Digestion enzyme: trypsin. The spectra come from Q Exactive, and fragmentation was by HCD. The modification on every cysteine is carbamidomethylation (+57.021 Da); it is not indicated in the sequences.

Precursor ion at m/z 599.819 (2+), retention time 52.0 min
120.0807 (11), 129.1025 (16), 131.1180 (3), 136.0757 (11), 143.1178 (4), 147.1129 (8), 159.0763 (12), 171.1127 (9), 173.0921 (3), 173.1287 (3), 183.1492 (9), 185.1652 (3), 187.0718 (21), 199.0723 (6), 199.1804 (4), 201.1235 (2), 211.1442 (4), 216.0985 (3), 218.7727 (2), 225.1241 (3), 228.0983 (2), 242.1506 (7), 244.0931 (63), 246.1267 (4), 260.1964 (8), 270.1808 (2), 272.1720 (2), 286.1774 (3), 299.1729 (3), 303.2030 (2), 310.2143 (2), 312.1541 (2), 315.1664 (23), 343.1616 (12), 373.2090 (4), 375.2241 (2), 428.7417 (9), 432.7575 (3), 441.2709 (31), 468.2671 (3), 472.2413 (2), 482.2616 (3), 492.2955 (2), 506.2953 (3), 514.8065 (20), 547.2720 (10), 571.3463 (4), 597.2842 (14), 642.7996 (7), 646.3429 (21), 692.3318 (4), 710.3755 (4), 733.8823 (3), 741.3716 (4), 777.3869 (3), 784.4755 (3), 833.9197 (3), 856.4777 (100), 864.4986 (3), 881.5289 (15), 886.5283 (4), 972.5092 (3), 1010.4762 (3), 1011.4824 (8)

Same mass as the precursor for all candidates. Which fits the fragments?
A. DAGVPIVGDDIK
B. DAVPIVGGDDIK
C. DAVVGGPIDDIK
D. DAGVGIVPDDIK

DAGVPIVGDDIK, candidate A. Number of matched b and y ions: 10 for A, 5 for B, 4 for C and 8 for D.

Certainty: almost certain, 99%
Fragment ions: y1-18 (129.1025) | y1 (147.1129) | a2 (159.0763) | internal-PI-28 (183.1492) | b2 (187.0718) | internal-PI (211.1442) | a3 (216.0985) | b3 (244.0931) | y2 (260.1964) | internal-IVG (270.1808) | internal-VPI (310.2143) | a4 (315.1664) | b4 (343.1616) | y3 (375.2241) | y8^2+ (428.7417) | y4-18 (472.2413) | internal-PIVGD (482.2616) | y5 (547.2720) | internal-PIVGDD (597.2842) | y6 (646.3429) | y8 (856.4777)